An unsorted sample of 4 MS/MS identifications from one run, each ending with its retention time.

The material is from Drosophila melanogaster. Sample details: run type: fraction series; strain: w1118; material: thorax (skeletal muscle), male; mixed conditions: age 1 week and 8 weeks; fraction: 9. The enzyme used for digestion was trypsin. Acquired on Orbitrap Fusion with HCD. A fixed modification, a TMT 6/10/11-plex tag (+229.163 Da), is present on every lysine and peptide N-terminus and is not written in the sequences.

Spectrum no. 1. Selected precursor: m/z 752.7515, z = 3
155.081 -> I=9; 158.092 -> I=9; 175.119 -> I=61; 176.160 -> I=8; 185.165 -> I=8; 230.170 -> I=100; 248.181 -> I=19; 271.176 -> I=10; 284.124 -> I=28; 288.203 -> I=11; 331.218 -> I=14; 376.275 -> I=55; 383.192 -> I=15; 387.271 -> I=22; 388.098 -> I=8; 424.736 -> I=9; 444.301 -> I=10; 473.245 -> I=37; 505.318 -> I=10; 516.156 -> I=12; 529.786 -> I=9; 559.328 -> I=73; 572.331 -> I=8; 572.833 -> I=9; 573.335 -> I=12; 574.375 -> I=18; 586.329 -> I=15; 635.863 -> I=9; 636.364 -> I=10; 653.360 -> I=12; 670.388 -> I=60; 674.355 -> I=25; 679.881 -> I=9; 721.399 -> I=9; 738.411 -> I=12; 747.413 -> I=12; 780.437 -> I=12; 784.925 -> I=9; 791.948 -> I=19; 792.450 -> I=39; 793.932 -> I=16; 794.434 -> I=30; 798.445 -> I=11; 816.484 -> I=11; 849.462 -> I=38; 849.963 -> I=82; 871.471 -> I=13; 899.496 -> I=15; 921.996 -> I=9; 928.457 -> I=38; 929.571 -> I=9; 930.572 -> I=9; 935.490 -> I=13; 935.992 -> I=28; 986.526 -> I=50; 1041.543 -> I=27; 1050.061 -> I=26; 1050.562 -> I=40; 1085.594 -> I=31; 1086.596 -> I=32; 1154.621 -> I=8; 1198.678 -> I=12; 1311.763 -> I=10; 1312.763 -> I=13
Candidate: TLDDRDLIVSTQPGEVIR (99%)
Marked peaks:
155.081,internal PG
158.092,y1-17
175.119,y1
230.170,tag ion
271.176,y2-17
284.124,internal PGE
288.203,y2
331.218,b1
383.192,internal PGEV
387.271,y3
444.301,b2
473.245,b6^2+
529.786,b7^2+
559.328,b3
573.335,y5
586.329,b8^2+
635.863,b9^2+
636.364,b9^2+ M+1
653.360,y6-17
670.388,y6
674.355,b4
780.437,y7-18
784.925,b12-18^2+
791.948,y14^2+
793.932,b12^2+
794.434,b12^2+ M+1
798.445,y7
849.462,y15^2+
899.496,y8
928.457,b6-17
935.490,b15^2+
935.992,b15^2+ M+1
986.526,y9
1041.543,b7-17
1085.594,y10
1086.596,y10 M+1
1154.621,b8-17
1198.678,y11
1311.763,y12
1312.763,y12 M+1
RT: 74.0 min

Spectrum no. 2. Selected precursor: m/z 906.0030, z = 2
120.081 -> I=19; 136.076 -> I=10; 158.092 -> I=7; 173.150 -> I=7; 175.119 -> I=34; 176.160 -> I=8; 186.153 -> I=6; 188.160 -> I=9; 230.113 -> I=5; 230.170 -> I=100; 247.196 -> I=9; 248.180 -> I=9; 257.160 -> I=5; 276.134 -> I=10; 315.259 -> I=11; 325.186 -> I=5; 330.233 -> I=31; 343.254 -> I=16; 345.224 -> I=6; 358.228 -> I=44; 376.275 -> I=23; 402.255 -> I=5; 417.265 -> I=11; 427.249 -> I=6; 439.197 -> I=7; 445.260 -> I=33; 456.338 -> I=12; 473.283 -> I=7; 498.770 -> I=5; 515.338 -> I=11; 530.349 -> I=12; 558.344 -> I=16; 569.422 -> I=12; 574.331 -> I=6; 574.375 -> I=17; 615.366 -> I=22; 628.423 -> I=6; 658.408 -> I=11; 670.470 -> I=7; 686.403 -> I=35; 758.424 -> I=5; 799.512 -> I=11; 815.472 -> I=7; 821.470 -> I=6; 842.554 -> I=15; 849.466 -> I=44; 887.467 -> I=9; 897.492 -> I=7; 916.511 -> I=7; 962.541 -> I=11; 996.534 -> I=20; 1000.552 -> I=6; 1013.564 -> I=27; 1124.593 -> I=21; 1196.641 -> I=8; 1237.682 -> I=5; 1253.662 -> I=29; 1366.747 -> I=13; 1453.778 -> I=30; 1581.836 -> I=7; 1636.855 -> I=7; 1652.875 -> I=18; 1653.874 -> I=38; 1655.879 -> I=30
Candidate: QSLGAYFQLTQAVR (99%)
Marked peaks:
120.081,imm. F
136.076,imm. Y
158.092,y1-17
175.119,y1
230.113,internal TQ
230.170,tag ion
257.160,y2-17
276.134,internal FQ
330.233,a1
345.224,y3
358.228,b1
417.265,a2
427.249,b2-18
439.197,internal YFQ
445.260,b2
473.283,y4
530.349,a3
558.344,b3
574.331,y5
615.366,b4
658.408,a5
686.403,b5
815.472,y7
821.470,a6
849.466,b6
897.492,precursor-17^2+
962.541,y8
996.534,b7
1124.593,b8
1196.641,y10
1237.682,b9
1253.662,y11
1366.747,y12
1453.778,y13
RT: 97.5 min

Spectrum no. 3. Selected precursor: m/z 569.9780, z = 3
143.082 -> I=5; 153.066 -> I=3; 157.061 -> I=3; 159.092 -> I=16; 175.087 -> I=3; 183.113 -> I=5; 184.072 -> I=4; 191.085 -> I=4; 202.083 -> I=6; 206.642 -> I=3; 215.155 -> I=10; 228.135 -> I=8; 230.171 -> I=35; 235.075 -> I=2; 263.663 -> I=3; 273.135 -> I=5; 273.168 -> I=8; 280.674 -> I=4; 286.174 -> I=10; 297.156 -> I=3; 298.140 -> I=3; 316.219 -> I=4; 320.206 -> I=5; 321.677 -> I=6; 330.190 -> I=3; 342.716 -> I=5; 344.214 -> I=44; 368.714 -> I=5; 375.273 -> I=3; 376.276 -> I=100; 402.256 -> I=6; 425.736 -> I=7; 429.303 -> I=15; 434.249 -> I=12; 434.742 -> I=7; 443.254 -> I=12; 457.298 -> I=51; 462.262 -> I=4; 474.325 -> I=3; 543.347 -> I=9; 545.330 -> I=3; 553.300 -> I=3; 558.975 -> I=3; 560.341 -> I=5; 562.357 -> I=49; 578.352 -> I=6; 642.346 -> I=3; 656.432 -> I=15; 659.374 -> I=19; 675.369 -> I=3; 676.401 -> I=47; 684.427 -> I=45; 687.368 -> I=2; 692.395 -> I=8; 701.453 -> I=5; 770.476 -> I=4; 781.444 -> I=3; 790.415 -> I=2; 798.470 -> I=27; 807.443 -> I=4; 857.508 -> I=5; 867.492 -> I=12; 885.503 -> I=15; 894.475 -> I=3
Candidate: NINLNSM(+15.99)NWK (99%)
Marked peaks:
159.092,imm. W
184.072,internal NS-18
202.083,internal NS
228.135,internal IN
230.171,tag ion
235.075,internal SM(+15.99)
273.168,y2-17^2+
316.219,a1
330.190,y3-17^2+
344.214,b1
376.276,y1
429.303,a2
457.298,b2
543.347,a3
545.330,y2-17
562.357,y2
656.432,a4
659.374,y3-17
676.401,y3
684.427,b4
770.476,a5
781.444,b5-17
798.470,b5
857.508,a6
867.492,b6-18
885.503,b6
RT: 84.6 min

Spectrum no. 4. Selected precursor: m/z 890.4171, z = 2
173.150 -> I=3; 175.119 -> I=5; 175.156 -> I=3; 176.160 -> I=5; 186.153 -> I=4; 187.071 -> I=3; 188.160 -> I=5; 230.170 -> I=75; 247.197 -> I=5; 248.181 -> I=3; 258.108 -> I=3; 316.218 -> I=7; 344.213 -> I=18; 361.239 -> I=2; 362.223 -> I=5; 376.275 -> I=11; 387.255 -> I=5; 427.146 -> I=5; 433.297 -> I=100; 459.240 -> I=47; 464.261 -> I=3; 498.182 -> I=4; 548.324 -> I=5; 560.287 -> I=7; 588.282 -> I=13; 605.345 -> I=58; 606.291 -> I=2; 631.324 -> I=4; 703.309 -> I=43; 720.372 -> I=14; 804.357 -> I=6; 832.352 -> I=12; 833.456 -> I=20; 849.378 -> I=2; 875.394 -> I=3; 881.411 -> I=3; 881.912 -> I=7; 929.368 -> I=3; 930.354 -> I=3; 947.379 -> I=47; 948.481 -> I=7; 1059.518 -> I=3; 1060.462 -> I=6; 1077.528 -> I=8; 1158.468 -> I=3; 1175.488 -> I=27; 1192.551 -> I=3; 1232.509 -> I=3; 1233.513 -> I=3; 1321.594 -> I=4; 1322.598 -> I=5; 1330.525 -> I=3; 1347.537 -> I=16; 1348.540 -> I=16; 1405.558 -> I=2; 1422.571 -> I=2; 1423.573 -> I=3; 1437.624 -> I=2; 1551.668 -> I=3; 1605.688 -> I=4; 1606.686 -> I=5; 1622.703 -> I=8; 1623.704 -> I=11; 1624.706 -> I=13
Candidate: NDEDEDLDGDGK (99%)
Marked peaks:
230.170,tag ion
316.218,a1
344.213,b1
376.275,y1
433.297,y2
459.240,b2
548.324,y3
560.287,a3
588.282,b3
605.345,y4
703.309,b4
720.372,y5
804.357,a5
832.352,b5
833.456,y6
881.411,precursor-18^2+
881.912,precursor-17^2+
929.368,b6-18
930.354,b6-17
947.379,b6
948.481,y7
1059.518,y8-18
1060.462,b7
1077.528,y8
1158.468,b8-17
1175.488,b8
1192.551,y9
1232.509,b9
1233.513,b9 M+1
1321.594,y10
1322.598,y10 M+1
1347.537,b10
1348.540,b10 M+1
RT: 31.4 min